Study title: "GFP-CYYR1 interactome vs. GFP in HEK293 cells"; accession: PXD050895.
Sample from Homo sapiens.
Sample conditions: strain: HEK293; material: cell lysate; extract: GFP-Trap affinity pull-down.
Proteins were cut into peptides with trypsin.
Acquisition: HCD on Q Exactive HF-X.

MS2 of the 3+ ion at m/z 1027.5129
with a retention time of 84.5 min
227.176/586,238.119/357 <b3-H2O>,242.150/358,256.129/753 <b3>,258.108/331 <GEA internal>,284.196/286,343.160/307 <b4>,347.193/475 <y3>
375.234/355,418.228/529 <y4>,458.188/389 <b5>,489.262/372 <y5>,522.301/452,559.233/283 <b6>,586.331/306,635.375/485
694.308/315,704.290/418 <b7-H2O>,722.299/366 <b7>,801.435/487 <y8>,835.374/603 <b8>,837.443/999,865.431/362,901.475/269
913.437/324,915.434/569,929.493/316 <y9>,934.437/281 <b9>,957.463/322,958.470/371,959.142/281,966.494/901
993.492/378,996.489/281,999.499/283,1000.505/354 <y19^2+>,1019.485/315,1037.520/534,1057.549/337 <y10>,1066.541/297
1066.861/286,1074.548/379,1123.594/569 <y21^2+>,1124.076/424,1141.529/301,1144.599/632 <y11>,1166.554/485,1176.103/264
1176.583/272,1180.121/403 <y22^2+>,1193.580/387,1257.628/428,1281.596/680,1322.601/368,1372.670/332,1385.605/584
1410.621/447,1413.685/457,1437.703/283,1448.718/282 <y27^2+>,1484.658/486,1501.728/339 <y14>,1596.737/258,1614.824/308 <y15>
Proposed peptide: SPASDTYIVFGEAKIEDLSQQAQLAAAEK, probability 90%
Modified residues: none
Elemental formula: C135H214N34O48
Monoisotopic mass: 3079.5350 Da
Error: -5.9 ppm
Explained intensity: 36%
Cleavages seen: 18 of 28
From protein: Nascent polypeptide-associated complex subunit alpha (NACA, Q13765)
Position in protein: 114-142
Precursor neutral mass: 3079.517 Da